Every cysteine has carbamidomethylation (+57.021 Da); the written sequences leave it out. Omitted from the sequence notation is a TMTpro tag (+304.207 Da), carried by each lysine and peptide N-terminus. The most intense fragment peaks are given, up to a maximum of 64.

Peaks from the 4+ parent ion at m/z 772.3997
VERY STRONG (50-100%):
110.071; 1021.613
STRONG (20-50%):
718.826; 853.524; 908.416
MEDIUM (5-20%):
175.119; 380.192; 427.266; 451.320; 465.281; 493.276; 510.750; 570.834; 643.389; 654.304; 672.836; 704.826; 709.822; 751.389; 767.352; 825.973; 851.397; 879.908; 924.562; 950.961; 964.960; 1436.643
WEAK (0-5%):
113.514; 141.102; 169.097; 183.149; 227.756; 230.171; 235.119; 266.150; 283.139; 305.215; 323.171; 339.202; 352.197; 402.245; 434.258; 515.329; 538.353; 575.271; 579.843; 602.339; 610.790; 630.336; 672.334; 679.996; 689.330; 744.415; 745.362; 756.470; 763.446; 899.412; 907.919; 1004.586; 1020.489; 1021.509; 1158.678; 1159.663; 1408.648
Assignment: EERGEDEASEPPAGGLHPAPLQLGLGR
Estimated probability: 99%
Modified residues: only the fixed ones
Matched intensity: 85%
Bond coverage: 19 of 26
From protein: Fibrosin-1-like protein (FBRSL1, Q9HCM7)
Position in protein: 859-885
Organism: Homo sapiens
Observed mass: 3085.570 Da
Order not fixed by the main ion series: E2-D6, P12-A13, G24-G26
Peak assignments:
* 1021.61 = y10
* 110.07 = imm. H
* 908.42 = b15(2+)
* 718.83 = b10(2+)
* 853.52 = y8
* 964.96 = b16(2+)
* 767.35 = b11(2+)
* 1436.64 = b10
* 510.75 = b6(2+)
* 924.56 = y9
* 427.27 = y8(2+)
* 879.91 = b14(2+)
* 825.97 = y17(2+)
* 380.19 = int PPAGG
* 493.28 = int PPAGGL
* 175.12 = y1
* 654.30 = b9(2+)
* 851.40 = b13(2+)
* 709.82 = b10-H2O(2+)
* 643.39 = y6
* 575.27 = b7(2+)
* 1158.68 = y11
* 1020.49 = b6
* 169.10 = int PA
* 141.10 = int PA-CO
* 689.33 = b17(3+)
* 1408.65 = a10
* 515.33 = y5
* 339.20 = int PLQ
* 235.12 = int HP
* 266.15 = int PPA
* 579.84 = y11(2+)
* 434.26 = b1
* 305.22 = whole tag
* 899.41 = b15-H2O(2+)
* 610.79 = b8(2+)
* 323.17 = int PPAG
* 1004.59 = y10-NH3
* 745.36 = b19(3+)
* 283.14 = int PAGG
* 756.47 = y7
* 402.25 = y4

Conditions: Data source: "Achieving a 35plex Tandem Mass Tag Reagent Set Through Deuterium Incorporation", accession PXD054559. Source species: Homo sapiens. Cell lysis in 8 M urea/EPPS, reduction (TCEP), alkylation (iodoacetamide), chloroform-methanol precipitation, Lys-C/trypsin digestion, TMTpro/TMTproD labelling with bridge channel, pooling, Sep-Pak desalting; Orbitrap Exploris 480 / Eclipse LC-MS/MS. Sample conditions: material: cells. Enzyme used for proteolysis: trypsin. Fragmentation by HCD.